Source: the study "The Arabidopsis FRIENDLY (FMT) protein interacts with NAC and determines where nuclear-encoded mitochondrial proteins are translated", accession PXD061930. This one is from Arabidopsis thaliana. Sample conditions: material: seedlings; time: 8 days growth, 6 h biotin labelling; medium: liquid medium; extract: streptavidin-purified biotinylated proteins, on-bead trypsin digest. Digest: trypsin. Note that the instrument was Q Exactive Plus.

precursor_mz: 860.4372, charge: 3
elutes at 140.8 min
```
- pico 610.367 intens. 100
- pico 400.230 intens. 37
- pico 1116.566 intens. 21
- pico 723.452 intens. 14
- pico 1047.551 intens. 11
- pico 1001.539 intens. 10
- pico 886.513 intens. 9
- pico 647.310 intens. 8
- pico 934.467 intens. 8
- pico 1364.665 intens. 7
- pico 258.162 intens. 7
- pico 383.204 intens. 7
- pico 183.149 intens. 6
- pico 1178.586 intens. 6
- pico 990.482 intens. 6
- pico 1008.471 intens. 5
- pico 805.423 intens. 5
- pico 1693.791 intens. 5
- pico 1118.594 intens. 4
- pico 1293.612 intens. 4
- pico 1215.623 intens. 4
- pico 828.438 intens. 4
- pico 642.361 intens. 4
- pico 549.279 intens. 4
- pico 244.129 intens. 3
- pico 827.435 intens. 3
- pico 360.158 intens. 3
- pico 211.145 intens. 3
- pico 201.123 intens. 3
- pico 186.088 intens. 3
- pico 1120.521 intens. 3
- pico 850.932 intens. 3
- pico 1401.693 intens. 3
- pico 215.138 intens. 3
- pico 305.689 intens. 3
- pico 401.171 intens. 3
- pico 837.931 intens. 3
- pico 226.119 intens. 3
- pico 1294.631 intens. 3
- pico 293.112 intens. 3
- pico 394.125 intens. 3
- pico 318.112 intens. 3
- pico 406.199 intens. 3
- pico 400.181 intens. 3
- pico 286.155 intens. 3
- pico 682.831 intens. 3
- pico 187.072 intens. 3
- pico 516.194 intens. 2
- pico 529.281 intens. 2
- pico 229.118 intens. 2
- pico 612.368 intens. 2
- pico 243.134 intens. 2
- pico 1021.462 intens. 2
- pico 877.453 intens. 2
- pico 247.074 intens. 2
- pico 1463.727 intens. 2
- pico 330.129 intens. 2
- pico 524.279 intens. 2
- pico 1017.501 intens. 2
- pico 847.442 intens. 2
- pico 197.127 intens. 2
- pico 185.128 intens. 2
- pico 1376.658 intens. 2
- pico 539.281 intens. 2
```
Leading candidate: WVDKIYELMDAVDDYIPIPQR (confidence 99%)
Modifications: none; Formula: C119H179N27O35S; Error: +4.7 ppm; Explained intensity: 82%; Backbone bonds with an ion: 15 of 20; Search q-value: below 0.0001; Residues whose order the peaks leave open: W1-V2, D3-K4, P17-I18, P19-R21
Ions assigned: 183.15 [internal IP-CO]; 187.07 [internal DA]; 211.15 [internal IP]; 215.14 [internal EL-CO]; 226.12 [internal PQ]; 243.13 [internal EL]; 244.13 [internal DK]; 247.07 [internal MD]; 258.16 [a2]; 286.16 [b2]; 293.11 [internal YE]; 305.69 [y5++]; 318.11 [internal MDA]; 330.13 [internal VDD]; 360.16 [internal LMD]; 383.20 [y3-NH3]; 394.13 [internal DDY]; 400.23 [y3]; 406.20 [internal IYE]; 524.28 [b8++]; 529.28 [b4]; 610.37 [y5]; 642.36 [b5]; 647.31 [b10++]; 682.83 [b11++]; 723.45 [y6]; 805.42 [b6]; 886.51 [y7]; 934.47 [b7]; 1001.54 [y8]; 1017.50 [y17-NH3++]; 1047.55 [b8]; 1116.57 [y9]; 1178.59 [b9]; 1215.62 [y10]; 1293.61 [b10]; 1364.67 [b11]; 1401.69 [y12]; 1463.73 [b12]; 1693.79 [b14]